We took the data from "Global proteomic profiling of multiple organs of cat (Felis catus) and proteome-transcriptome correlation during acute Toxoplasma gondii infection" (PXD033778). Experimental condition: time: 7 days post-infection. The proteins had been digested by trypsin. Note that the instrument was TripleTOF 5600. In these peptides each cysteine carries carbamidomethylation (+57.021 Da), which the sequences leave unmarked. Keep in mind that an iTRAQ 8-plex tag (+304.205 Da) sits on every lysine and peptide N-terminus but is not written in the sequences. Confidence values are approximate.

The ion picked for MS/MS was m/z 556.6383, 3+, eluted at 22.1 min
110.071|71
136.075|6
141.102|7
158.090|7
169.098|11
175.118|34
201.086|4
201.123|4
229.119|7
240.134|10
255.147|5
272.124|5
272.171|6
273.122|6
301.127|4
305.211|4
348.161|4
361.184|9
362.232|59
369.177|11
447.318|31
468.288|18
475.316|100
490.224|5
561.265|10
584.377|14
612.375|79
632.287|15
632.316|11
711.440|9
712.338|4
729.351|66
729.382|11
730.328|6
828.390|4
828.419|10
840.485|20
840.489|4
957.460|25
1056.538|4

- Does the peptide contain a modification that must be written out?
  No modifications to list.

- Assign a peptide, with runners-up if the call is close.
    GIHVEVPAAEADR: 0.99

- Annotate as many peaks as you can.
  110.071 -> imm(H) | 141.102 -> int. PA-CO | 158.090 -> y1-NH3+ | 169.098 -> int. PA | 175.118 -> y1+ | 201.086 -> int. AE | 201.123 -> int. VE-CO | 229.119 -> int. VE | 240.134 -> int. PAA | 272.124 -> int. AAE | 273.122 -> y2-NH3+ | 305.211 -> whole tag | 361.184 -> y3+ | 362.232 -> b1+ | 369.177 -> int. PAAE | 447.318 -> a2+ | 475.316 -> b2+ | 490.224 -> y4+ | 561.265 -> y5+ | 584.377 -> a3+ | 612.375 -> b3+ | 711.440 -> b4+ | 712.338 -> y7-NH3+ | 729.351 -> y7+ | 828.419 -> y8+ | 840.489 -> b5+ | 957.460 -> y9+ | 1056.538 -> y10+

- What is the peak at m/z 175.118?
  m/z 175.118, ion y1+, the last residue (R), charge 1+.

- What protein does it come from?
  Electron transfer flavoprotein subunit beta (Etfb, M3VZA6), residues 86 to 98.